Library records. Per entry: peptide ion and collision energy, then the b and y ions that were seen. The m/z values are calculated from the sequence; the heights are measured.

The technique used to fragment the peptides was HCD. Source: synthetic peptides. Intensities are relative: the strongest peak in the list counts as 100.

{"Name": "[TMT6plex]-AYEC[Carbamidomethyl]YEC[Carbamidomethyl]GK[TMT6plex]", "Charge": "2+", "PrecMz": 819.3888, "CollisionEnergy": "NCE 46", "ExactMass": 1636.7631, "mz": [301.207, 376.276, 433.297, 464.271, 593.328, 722.370, 753.344, 885.434, 916.407, 1045.464, 1174.507], "h": [100, 14, 22, 42, 64, 8, 22, 4, 5, 7, 1], "annotation": ["b1", "y1", "y2", "b2", "y3", "y4", "b4", "y5", "b5", "y6", "y7"]}

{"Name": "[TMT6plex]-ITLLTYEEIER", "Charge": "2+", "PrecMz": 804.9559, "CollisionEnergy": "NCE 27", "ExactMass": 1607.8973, "mz": [175.119, 304.162, 343.254, 417.246, 444.302, 546.288, 557.386, 670.470, 675.331, 771.518, 838.394, 939.442, 1052.526, 1063.624, 1165.610, 1192.666, 1266.658, 1305.750, 1434.793], "h": [72, 5, 100, 34, 30, 31, 33, 30, 4, 16, 8, 15, 11, 12, 7, 14, 26, 3, 7], "annotation": ["y1", "y2", "b1", "y3", "b2", "y4", "b3", "b4", "y5", "b5", "y6", "y7", "y8", "b7", "y9", "b8", "y10", "b9", "b10"]}

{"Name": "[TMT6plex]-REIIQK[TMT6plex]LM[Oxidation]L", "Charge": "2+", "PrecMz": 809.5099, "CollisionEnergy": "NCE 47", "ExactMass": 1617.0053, "mz": [386.271, 515.314, 613.903, 628.398, 670.445, 741.482, 869.541], "h": [100, 57, 57, 32, 19, 41, 73], "annotation": ["b1", "b2", "b6^2", "b3", "b7^2", "b4", "b5"]}

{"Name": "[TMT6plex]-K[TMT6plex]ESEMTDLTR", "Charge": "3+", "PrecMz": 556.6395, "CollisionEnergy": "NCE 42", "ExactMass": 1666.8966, "mz": [175.119, 276.167, 294.218, 358.739, 389.251, 402.255, 466.776, 504.278, 532.297, 582.820, 587.428, 605.325, 640.334, 696.876, 736.366, 747.400, 865.408, 932.545, 952.440, 1081.483, 1279.660], "h": [97, 9, 9, 18, 82, 12, 52, 6, 19, 12, 2, 10, 100, 5, 13, 8, 4, 2, 10, 7, 3], "annotation": ["y1", "y2", "b1^2", "b2^2", "y3", "b3^2", "b4^2", "y4", "b5^2", "b6^2", "b1", "y5", "b7^2", "b8^2", "y6", "b9^2", "y7", "b4", "y8", "y9", "b7"]}

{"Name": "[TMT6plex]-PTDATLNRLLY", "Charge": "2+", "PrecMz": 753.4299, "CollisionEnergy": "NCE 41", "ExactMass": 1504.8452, "mz": [182.081, 295.165, 428.271, 543.298, 549.809, 564.350, 606.351, 614.335, 662.893, 678.393, 715.382, 791.477, 828.466, 892.525, 942.509, 963.562, 1078.589, 1179.637], "h": [11, 10, 10, 79, 29, 8, 6, 33, 6, 7, 69, 7, 29, 8, 22, 100, 8, 10], "annotation": ["y1", "y2", "b2", "b3", "b8^2", "y4", "b9^2", "b4", "b10^2", "y5", "b5", "y6", "b6", "y7", "b7", "y8", "y9", "y10"]}

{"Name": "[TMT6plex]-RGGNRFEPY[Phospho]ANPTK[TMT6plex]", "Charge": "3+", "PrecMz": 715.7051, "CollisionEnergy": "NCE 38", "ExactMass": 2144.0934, "mz": [287.692, 376.276, 385.733, 386.271, 459.267, 477.323, 523.788, 550.273, 572.315, 574.376, 614.357, 693.829, 729.348, 759.456, 766.379, 786.370, 834.896, 880.422, 1046.569, 1099.539], "h": [3, 15, 16, 5, 10, 5, 100, 4, 2, 32, 2, 4, 4, 4, 1, 9, 1, 3, 2, 28], "annotation": ["y3^2", "y1", "b5^2", "b1", "b6^2", "y2", "b7^2", "y7^2", "b8^2", "y3", "b4", "b9^2", "b10^2", "y5", "y10^2", "b11^2", "b12^2", "y13^2", "b7", "y7"]}

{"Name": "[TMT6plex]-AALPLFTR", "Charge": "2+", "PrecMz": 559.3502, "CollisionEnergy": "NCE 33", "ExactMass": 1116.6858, "mz": [175.119, 276.167, 301.207, 372.244, 423.235, 485.328, 582.381, 633.372, 695.465, 746.456, 817.493, 842.534, 943.581], "h": [59, 6, 27, 40, 4, 100, 7, 43, 69, 13, 27, 28, 13], "annotation": ["y1", "y2", "b1", "b2", "y3", "b3", "b4", "y5", "b5", "y6", "y7", "b6", "b7"]}

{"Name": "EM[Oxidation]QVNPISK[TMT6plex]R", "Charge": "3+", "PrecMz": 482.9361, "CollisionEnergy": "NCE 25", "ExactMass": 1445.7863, "mz": [175.119, 266.692, 277.085, 310.208, 366.750, 405.144, 415.276, 472.298, 521.832, 585.861, 659.379], "h": [4, 1, 6, 12, 2, 1, 80, 100, 52, 100, 2], "annotation": ["y1", "y2^2", "b2", "y3^2", "y4^2", "b3", "y5^2", "y6^2", "y7^2", "y8^2", "y9^2"]}